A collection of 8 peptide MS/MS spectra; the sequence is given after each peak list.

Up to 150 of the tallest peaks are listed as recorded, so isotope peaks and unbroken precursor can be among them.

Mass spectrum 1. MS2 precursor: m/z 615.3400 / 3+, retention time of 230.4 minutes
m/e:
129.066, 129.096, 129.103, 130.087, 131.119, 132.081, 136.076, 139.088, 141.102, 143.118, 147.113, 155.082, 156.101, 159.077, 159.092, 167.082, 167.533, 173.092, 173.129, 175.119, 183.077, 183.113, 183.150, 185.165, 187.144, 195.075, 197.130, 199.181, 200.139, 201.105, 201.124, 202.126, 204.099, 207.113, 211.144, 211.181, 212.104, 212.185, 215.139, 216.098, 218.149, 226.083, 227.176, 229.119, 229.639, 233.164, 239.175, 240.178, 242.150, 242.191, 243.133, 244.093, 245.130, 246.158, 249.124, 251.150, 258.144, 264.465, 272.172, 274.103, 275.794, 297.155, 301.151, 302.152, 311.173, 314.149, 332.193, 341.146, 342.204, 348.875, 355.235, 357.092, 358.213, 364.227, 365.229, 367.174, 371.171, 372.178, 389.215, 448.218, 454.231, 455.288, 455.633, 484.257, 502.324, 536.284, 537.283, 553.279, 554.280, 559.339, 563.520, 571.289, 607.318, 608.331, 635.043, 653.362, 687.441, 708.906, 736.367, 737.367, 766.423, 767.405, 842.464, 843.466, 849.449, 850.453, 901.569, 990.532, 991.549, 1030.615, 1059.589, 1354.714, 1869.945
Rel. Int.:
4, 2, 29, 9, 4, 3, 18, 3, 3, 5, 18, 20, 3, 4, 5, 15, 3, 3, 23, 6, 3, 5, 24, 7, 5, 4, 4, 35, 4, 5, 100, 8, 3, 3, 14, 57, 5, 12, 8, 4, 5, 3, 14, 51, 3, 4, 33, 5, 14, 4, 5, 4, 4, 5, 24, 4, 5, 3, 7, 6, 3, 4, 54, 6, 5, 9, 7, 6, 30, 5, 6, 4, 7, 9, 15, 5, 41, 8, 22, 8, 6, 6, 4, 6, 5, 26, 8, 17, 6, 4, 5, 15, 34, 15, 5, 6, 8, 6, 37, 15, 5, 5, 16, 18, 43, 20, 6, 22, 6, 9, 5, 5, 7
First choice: DIILQSNPLLEAFGNAK with an M+1 precursor [90%]
Formula: C83H135N21O26
Residues the ladder does not order: D1-I2, Q5-N7, P8-L9
Ions assigned: y1-H2O = 129.103 | y1-NH3 = 130.087 | y1 = 147.113 | y2-H2O = 200.139 | a2 = 201.124 | a2 isotope = 202.126 | y2 = 218.149 | b2 = 229.119 | y3 = 332.193 | b3 = 342.204 | ILQ internal = 355.235 | y4 = 389.215 | b4 = 455.288 | y5 = 536.284 | y5 isotope = 537.283 | y6 = 607.318 | b6-NH3 = 653.362 | y7 = 736.367 | y7 isotope = 737.367 | b7-NH3 = 767.405 | y8 = 849.449 | y8 isotope = 850.453 | y10 = 1059.589

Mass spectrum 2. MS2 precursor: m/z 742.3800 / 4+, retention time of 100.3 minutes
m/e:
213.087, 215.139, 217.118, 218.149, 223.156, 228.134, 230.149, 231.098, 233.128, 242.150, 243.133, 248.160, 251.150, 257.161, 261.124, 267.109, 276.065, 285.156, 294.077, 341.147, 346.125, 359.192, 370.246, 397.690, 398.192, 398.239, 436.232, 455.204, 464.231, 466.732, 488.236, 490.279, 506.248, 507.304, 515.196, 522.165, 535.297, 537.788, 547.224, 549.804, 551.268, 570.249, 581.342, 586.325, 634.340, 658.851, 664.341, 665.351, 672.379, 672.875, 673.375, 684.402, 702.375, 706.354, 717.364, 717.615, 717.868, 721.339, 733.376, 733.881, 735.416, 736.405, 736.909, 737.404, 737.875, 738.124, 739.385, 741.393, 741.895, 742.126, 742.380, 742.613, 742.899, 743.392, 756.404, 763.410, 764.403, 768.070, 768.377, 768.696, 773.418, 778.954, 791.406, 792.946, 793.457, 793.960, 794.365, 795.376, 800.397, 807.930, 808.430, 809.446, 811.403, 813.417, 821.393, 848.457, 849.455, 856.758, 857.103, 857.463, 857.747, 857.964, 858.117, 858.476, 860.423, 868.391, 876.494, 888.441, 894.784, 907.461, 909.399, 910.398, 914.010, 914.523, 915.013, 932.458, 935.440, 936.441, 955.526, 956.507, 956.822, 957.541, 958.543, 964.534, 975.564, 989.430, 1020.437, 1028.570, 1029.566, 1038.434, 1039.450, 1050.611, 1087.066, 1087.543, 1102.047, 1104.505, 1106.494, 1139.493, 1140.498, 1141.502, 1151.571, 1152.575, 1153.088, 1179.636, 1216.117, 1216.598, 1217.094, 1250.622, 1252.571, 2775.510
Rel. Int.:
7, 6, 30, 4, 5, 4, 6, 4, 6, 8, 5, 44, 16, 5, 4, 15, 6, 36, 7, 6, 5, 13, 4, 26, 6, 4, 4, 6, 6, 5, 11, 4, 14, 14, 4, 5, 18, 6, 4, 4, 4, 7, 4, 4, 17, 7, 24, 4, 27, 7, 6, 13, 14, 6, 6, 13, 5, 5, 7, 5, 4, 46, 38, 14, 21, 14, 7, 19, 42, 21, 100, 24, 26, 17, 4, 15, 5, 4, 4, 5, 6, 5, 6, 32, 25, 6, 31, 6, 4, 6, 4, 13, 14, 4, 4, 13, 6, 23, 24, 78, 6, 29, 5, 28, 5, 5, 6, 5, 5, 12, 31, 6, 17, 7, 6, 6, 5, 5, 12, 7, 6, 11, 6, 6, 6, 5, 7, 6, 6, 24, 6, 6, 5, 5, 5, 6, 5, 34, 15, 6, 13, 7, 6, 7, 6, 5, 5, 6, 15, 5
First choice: VGQLHEVLVRPDQLELTEDC(cam)KEETK with an M+1 precursor [90%]
Formula: C126H209N35O45S
Residues the ladder does not order: G2-Q3, R10-D12, T24-K25
Ions assigned: PD internal = 213.087 | LT internal = 215.139 | LH-CO internal = 223.156 | y2-H2O = 230.149 | TE internal = 231.098 | QL internal = 242.150 | LE internal = 243.133 | y2 = 248.160 | LH internal = 251.150 | a3 = 257.161 | HE internal = 267.109 | DC(cam) internal = 276.065 | b3 = 285.156 | PDQ internal = 341.147 | TED internal = 346.125 | y3-H2O = 359.192 | a4 = 370.246 | y6++ = 397.690 | y6++ isotope = 398.192 | b4 = 398.239 | GQLH internal = 436.232 | y7++ = 455.204 | y4-H2O = 488.236 | y4 = 506.248 | a5 = 507.304 | b5 = 535.297 | y9++ = 570.249 | y5 = 634.340 | b6 = 664.341 | b6 isotope = 665.351 | b12++ = 672.379 | b12++ isotope = 672.875 | b12++ 2nd isotope = 673.375 | y24++++ = 717.364 | y24++++ isotope = 717.615 | y24++++ 2nd isotope = 717.868 | a7 = 735.416 | b13++ = 736.405 | b13++ isotope = 736.909 | b13++ 2nd isotope = 737.404 | precursor-NH3++++ = 737.875 | precursor-NH3++++ isotope = 738.124 | precursor++++ = 742.126 | precursor++++ isotope = 742.380 | b7 = 763.410 | b14++ = 792.946 | y6 = 794.365 | y6 isotope = 795.376 | b15-H2O++ = 848.457 | y21+++ = 856.758 | b15++ = 857.463 | b15++ isotope = 857.964 | b8 = 876.494 | y7 = 909.399 | y7 isotope = 910.398 | b16++ = 914.010 | b17-H2O++ = 955.526 | b17++ = 964.534 | b9 = 975.564 | y8-H2O = 1020.437 | y8 = 1038.434 | y18++ = 1102.047 | y9 = 1139.493 | y9 isotope = 1140.498 | y9 2nd isotope = 1141.502 | y10 = 1252.571

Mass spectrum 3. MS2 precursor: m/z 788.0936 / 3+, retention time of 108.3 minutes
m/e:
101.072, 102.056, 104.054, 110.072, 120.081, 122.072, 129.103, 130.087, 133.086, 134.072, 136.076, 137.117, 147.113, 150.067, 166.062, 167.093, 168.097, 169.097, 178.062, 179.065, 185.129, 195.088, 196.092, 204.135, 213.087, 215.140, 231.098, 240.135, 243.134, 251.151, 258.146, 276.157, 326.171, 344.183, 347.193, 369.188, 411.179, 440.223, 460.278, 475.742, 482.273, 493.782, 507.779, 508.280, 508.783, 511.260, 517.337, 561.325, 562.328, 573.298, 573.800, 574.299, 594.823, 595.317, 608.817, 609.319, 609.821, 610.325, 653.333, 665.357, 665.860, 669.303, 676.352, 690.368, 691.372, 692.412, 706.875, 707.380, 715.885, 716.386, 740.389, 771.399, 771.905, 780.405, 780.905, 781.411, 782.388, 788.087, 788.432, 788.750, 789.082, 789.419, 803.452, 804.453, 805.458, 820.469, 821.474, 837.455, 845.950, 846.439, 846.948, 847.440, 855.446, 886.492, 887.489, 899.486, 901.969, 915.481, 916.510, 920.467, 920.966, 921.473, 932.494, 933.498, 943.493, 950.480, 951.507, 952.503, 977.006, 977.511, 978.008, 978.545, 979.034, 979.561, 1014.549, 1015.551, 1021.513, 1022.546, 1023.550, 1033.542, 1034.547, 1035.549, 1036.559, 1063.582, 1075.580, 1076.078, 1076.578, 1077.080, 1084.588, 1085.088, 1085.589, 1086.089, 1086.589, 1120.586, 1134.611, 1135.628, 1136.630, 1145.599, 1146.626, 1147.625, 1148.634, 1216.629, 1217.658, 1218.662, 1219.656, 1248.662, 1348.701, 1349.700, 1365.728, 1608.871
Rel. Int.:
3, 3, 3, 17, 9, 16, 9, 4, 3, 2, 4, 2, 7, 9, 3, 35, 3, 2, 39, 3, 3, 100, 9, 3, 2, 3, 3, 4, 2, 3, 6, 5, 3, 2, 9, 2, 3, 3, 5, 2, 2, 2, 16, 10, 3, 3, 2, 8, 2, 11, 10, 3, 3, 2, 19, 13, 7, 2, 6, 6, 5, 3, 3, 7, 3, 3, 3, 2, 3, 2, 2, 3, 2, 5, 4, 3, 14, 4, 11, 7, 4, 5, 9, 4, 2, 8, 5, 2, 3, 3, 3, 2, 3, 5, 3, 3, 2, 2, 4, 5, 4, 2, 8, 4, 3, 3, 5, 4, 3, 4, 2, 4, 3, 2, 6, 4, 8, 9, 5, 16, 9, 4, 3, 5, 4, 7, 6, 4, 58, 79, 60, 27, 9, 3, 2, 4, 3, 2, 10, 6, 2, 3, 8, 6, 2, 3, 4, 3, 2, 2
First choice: GHPDRLPLQMALTELETLAEK [90%]
Formula: C103H172N28O33S
Residues the ladder does not order: G1-H2, P3-D4, R5-L6, P7-L8
Ions assigned: Imm-Q = 101.072 | Imm-E = 102.056 | Imm-M = 104.054 | Imm-H = 110.072 | y1-H2O = 129.103 | y1-NH3 = 130.087 | y1 = 147.113 | a2 = 167.093 | a2 isotope = 168.097 | AL internal = 185.129 | b2 = 195.088 | b2 isotope = 196.092 | PD internal = 213.087 | LT internal = 215.140 | TE internal = 231.098 | EL internal = 243.134 | y2-H2O = 258.146 | y2 = 276.157 | LTE-H2O internal = 326.171 | LTE internal = 344.183 | y3 = 347.193 | PDR internal = 369.188 | y4 = 460.278 | PDRL internal = 482.273 | b9++ = 507.779 | b9++ isotope = 508.280 | b9++ 2nd isotope = 508.783 | y5 = 561.325 | y5 isotope = 562.328 | b10++ = 573.298 | b10++ isotope = 573.800 | b10++ 2nd isotope = 574.299 | b11++ = 608.817 | b11++ isotope = 609.319 | b11++ 2nd isotope = 609.821 | b11++ 3rd isotope = 610.325 | b12++ = 665.357 | b12++ isotope = 665.860 | b6 = 676.352 | y6 = 690.368 | y6 isotope = 691.372 | PDRLPL internal = 692.412 | b13-H2O++ = 706.875 | b13-H2O++ isotope = 707.380 | b13++ = 715.885 | b13++ isotope = 716.386 | b14-H2O++ = 771.399 | b14-H2O++ isotope = 771.905 | b14++ = 780.405 | b14++ isotope = 780.905 | b14++ 2nd isotope = 781.411 | precursor+++ = 788.087 | y7 = 803.452 | y7 isotope = 804.453 | y7 2nd isotope = 805.458 | b8 = 886.492 | b8 isotope = 887.489 | y8 = 932.494 | y8 isotope = 933.498 | y17++ = 978.545 | b9 = 1014.549 | b9 isotope = 1015.551 | y9 = 1033.542 | y9 isotope = 1034.547 | y9 2nd isotope = 1035.549 | y9 3rd isotope = 1036.559 | y19-H2O++ = 1075.580 | y19-NH3++ = 1076.078 | y19-NH3++ isotope = 1076.578 | y19-NH3++ 2nd isotope = 1077.080 | y19++ = 1084.588 | y19++ isotope = 1085.088 | y19++ 2nd isotope = 1085.589 | y19++ 3rd isotope = 1086.089 | b10 = 1145.599 | y10 = 1146.626 | y10 isotope = 1147.625 | y10 2nd isotope = 1148.634 | b11 = 1216.629 | y11 = 1217.658 | y11 isotope = 1218.662 | y11 2nd isotope = 1219.656 | y12 = 1348.701 | y12 isotope = 1349.700

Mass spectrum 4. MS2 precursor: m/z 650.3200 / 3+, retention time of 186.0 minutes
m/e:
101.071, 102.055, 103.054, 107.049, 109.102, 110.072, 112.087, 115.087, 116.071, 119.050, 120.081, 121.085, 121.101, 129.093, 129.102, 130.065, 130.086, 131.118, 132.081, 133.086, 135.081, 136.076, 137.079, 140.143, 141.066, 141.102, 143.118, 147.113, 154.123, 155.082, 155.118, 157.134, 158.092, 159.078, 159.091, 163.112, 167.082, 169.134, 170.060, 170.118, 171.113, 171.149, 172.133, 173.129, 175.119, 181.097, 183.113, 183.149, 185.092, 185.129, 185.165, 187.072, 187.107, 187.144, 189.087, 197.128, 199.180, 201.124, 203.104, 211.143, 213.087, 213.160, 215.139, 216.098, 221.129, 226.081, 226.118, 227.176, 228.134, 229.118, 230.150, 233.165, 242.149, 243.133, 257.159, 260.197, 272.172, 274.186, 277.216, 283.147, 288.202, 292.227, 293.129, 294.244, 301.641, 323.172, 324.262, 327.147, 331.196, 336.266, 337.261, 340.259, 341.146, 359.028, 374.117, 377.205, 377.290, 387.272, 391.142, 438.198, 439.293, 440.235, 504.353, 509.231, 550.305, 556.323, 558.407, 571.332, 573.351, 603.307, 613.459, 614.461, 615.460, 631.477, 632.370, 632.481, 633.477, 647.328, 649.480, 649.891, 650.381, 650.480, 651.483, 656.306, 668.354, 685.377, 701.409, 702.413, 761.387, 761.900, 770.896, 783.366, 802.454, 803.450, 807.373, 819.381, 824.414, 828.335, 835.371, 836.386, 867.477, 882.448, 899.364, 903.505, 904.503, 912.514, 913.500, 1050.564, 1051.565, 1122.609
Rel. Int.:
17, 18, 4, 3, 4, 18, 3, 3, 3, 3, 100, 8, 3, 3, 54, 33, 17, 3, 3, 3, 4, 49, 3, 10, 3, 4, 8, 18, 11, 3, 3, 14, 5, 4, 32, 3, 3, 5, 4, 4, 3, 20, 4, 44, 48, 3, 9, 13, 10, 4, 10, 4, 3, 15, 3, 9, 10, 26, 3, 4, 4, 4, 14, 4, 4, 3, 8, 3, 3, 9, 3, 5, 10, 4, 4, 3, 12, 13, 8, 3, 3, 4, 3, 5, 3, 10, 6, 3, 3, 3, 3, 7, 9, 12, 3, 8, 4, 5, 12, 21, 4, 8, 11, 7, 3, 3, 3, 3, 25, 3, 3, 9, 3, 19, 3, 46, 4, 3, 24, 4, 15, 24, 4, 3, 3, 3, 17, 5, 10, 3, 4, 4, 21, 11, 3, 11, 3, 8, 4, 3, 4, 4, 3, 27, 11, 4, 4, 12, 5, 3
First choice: WGM(ox)PPQDAFTTQWLVR [99%]
Formula: C90H129N23O24S
Residues the ladder does not order: W1-M3, P4-D7
Ions assigned: Imm-Q = 101.071 | Imm-R-NH3 = 112.087 | Imm-F = 120.081 | Imm-F isotope = 121.085 | y1-NH3 = 158.092 | Imm-W = 159.091 | y1 = 175.119 | y2-NH3 = 257.159 | y2 = 274.186 | PPQ internal = 323.172 | b3-CH4SO = 327.147 | PQD internal = 341.146 | y3 = 387.272 | b3 = 391.142 | PPQD internal = 438.198 | y4-NH3 = 556.323 | y4 = 573.351 | PPQDAF internal = 656.306 | y5 = 701.409 | y5 isotope = 702.413 | y13-H2O++ = 770.896 | y6 = 802.454 | b7 = 828.335 | b8-CH4SO = 835.371 | b8 = 899.364 | y7 = 903.505 | y7 isotope = 904.503 | y8 = 1050.564 | y8 isotope = 1051.565

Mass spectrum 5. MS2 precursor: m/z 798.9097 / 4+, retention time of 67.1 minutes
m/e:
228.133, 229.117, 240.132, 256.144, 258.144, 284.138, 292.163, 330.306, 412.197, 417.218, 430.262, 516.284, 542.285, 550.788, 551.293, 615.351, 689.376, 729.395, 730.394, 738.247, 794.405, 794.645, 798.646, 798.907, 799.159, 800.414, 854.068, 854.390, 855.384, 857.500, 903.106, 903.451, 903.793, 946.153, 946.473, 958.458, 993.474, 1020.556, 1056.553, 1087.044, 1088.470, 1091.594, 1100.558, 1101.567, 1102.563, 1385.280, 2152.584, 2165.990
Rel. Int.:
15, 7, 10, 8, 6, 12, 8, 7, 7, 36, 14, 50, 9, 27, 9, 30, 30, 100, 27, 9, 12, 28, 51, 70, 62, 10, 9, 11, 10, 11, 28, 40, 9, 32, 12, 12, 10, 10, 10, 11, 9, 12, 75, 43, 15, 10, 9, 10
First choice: GAVEKGEELSC(cam)EERNLLSVAYKNVVGGQR with an M+1 precursor [90%]
Formula: C134H223N41O47S
Residues the ladder does not order: G1-V3, E4-K5, E7-V19, G26-R29
Ions assigned: b3 = 228.133 | VE internal = 229.117 | EK-H2O internal = 240.132 | EK internal = 258.144 | YK internal = 292.163 | y4 = 417.218 | y5 = 516.284 | b6 = 542.285 | y6 = 615.351 | y7 = 729.395 | y7 isotope = 730.394 | precursor-NH3++++ = 794.405 | y8 = 857.500 | y24+++ = 903.106 | y9 = 1020.556 | y10 = 1091.594

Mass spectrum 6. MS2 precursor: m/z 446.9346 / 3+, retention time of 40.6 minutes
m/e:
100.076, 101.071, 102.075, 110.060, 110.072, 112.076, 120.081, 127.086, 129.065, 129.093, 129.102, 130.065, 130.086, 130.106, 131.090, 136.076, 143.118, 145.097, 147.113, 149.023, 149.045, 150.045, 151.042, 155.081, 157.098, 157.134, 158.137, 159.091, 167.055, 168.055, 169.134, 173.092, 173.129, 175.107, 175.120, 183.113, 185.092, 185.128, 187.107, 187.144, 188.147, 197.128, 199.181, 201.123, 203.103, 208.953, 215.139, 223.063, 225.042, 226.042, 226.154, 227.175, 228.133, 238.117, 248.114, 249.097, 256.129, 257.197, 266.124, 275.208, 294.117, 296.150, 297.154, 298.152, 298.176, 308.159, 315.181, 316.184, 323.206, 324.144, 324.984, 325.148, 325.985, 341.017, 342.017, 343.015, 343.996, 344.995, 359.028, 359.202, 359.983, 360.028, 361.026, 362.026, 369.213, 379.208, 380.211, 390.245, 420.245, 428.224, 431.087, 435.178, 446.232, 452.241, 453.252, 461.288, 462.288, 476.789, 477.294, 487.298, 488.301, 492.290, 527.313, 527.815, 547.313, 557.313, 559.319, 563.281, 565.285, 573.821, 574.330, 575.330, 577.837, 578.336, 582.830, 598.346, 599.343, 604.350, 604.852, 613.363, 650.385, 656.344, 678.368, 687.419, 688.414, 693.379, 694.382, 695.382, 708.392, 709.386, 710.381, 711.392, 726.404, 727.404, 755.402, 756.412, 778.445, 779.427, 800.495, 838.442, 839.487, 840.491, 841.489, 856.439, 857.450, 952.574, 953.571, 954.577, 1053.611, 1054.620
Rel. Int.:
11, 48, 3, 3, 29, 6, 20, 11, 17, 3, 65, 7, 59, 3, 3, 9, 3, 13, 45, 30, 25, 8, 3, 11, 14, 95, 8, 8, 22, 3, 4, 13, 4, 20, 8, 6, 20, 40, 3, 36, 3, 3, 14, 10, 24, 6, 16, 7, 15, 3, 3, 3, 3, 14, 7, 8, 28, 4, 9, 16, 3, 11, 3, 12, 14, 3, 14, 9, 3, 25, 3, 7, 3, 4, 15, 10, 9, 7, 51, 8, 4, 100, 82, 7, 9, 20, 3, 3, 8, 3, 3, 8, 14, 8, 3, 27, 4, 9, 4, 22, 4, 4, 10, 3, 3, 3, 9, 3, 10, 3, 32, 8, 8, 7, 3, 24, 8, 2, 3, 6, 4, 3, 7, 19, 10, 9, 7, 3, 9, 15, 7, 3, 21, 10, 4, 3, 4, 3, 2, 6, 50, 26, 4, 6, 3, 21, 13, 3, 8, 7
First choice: LATTILQHWKK [99%]
Formula: C63H103N17O15
Residues the ladder does not order: L1-A2
Ions assigned: Imm-Q = 101.071 | Imm-Q isotope = 102.075 | Imm-H = 110.072 | y1-H2O = 129.102 | y1-NH3 = 130.086 | y1-H2O isotope = 130.106 | y1-NH3 isotope = 131.090 | y1 = 147.113 | a2 = 157.134 | a2 isotope = 158.137 | Imm-W = 159.091 | b2 = 185.128 | y2-H2O = 257.197 | y2 = 275.208 | TTI-H2O internal = 298.176 | TTI internal = 316.184 | b4-H2O = 369.213 | LQH internal = 379.208 | LQH internal isotope = 380.211 | y6++ = 420.245 | HWK internal = 452.241 | y3 = 461.288 | y3 isotope = 462.288 | y7++ = 476.789 | y7++ isotope = 477.294 | ILQH internal = 492.290 | y8++ = 527.313 | y8++ isotope = 527.815 | LQHW internal = 565.285 | y9++ = 577.837 | y9++ isotope = 578.336 | y4 = 598.346 | y10-H2O++ = 604.350 | y10-H2O++ isotope = 604.852 | y5 = 726.404 | y5 isotope = 727.404 | y6 = 839.487 | y6 isotope = 840.491 | y6 2nd isotope = 841.489 | y7 = 952.574 | y7 isotope = 953.571 | y7 2nd isotope = 954.577 | y8 = 1053.611 | y8 isotope = 1054.620
Further peaks fit a co-eluting peptide: GAGGQGKLDVTILSPSRK, charge 4, m/z 446.76; its peaks: b2 = 129.065 | y3 = 390.245 | y4 = 487.298 | y5 = 574.330 | y6 = 687.419 | y7 = 800.495

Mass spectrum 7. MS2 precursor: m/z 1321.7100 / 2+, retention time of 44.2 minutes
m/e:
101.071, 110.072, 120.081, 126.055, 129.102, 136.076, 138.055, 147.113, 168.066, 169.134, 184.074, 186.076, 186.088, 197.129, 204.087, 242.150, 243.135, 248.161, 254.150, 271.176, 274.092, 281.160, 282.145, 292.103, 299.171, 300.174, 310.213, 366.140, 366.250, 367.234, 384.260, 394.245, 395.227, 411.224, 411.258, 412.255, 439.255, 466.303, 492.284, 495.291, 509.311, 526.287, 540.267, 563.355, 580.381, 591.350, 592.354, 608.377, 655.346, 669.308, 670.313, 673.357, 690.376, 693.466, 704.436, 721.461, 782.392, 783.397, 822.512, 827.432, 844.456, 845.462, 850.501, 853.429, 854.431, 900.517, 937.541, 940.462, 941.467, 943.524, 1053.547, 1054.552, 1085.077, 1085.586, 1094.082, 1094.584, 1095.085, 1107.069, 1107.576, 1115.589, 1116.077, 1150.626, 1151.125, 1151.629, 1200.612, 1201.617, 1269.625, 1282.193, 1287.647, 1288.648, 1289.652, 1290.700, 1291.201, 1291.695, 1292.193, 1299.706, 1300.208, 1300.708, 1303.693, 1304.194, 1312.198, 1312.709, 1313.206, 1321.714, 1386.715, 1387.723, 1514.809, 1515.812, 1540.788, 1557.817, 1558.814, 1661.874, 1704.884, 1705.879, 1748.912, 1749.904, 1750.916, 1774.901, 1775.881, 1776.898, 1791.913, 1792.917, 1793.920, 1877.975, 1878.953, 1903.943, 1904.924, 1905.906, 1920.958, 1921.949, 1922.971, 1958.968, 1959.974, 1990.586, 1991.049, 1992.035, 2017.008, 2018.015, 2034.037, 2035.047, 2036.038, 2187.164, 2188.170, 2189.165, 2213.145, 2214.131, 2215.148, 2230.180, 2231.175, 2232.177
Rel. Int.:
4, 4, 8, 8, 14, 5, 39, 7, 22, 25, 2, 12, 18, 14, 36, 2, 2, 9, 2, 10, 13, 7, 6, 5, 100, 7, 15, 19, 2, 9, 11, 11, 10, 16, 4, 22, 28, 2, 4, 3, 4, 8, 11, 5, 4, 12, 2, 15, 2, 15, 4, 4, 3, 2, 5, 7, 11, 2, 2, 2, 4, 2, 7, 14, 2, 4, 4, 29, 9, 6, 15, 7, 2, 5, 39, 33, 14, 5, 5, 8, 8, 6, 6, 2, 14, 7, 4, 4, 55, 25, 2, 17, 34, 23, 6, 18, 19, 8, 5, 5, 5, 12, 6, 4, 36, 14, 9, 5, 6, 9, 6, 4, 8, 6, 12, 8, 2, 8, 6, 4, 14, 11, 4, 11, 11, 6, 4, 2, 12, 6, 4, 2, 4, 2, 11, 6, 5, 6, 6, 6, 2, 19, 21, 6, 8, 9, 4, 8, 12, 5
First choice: Q(deam)GLLPVLESFK(carb)VSFLSALEEYTK [90%]
Formula: C123H192N26O38
Residues the ladder does not order: Q1-L4, P5-V6
Ions assigned: Imm-F = 120.081 | y1-H2O = 129.102 | Imm-Y = 136.076 | y1 = 147.113 | y2 = 248.161 | b3-H2O = 282.145 | LPV internal = 310.213 | b4-H2O = 395.227 | y3 = 411.224 | PVLE internal = 439.255 | b5-H2O = 492.284 | PVLES internal = 526.287 | y4 = 540.267 | b6-H2O = 591.350 | b6-H2O isotope = 592.354 | y5 = 669.308 | y5 isotope = 670.313 | PVLESF internal = 673.357 | b7-H2O = 704.436 | y6 = 782.392 | y6 isotope = 783.397 | y7 = 853.429 | y7 isotope = 854.431 | y8 = 940.462 | y8 isotope = 941.467 | y9 = 1053.547 | y9 isotope = 1054.552 | b10 = 1085.586 | y19-NH3++ = 1107.069 | y19-NH3++ isotope = 1107.576 | y19++ = 1115.589 | y10 = 1200.612 | y10 isotope = 1201.617 | y11-H2O = 1269.625 | y11 = 1287.647 | y11 isotope = 1288.648 | y11 2nd isotope = 1289.652 | y12 = 1386.715 | y12 isotope = 1387.723 | y13-NH3 = 1540.788 | y13 = 1557.817 | y13 isotope = 1558.814 | y14 = 1704.884 | y14 isotope = 1705.879 | y15-NH3 = 1774.901 | y15 = 1791.913 | y15 isotope = 1792.917 | y15 2nd isotope = 1793.920 | y16-NH3 = 1903.943 | y16 = 1920.958 | y16 isotope = 1921.949 | y17-NH3 = 2017.008 | y17-NH3 isotope = 2018.015 | y17 = 2034.037 | y17 isotope = 2035.047 | y17 2nd isotope = 2036.038 | y19-NH3 = 2213.145 | y19-NH3 isotope = 2214.131 | y19-NH3 2nd isotope = 2215.148 | y19 = 2230.180 | y19 isotope = 2231.175 | y19 2nd isotope = 2232.177

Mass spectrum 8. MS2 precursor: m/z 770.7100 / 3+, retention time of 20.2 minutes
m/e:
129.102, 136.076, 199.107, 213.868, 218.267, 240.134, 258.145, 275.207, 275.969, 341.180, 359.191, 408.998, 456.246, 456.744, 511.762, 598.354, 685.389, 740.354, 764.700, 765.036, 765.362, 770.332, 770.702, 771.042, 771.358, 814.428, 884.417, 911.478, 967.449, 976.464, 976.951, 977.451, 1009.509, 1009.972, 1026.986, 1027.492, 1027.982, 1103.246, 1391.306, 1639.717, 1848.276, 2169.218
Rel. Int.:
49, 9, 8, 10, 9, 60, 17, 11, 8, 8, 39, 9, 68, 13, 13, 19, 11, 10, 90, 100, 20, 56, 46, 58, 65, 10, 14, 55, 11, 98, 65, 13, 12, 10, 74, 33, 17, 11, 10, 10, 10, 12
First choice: EKTPSPKEEDEEPESPPEKK [90%]
Formula: C98H156N24O40
Residues the ladder does not order: E1-K2, P6-E12, P16-E18
Ions assigned: y1-H2O = 129.102 | TP internal = 199.107 | b2-H2O = 240.134 | b2 = 258.145 | y2 = 275.207 | b3-H2O = 341.180 | b3 = 359.191 | b4 = 456.246 | y9-H2O++ = 511.762 | y5 = 598.354 | y6 = 685.389 | precursor-H2O+++ = 764.700 | precursor-H2O+++ isotope = 765.036 | precursor+++ = 770.702 | precursor+++ isotope = 771.042 | y7 = 814.428 | y15++ = 884.417 | y8 = 911.478 | y17-H2O++ = 967.449 | y17++ = 976.464 | y18++ = 1026.986 | y18++ isotope = 1027.492

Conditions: The sample is from Homo sapiens. Proteins were cut into peptides with trypsin. Peptides were fragmented with HCD.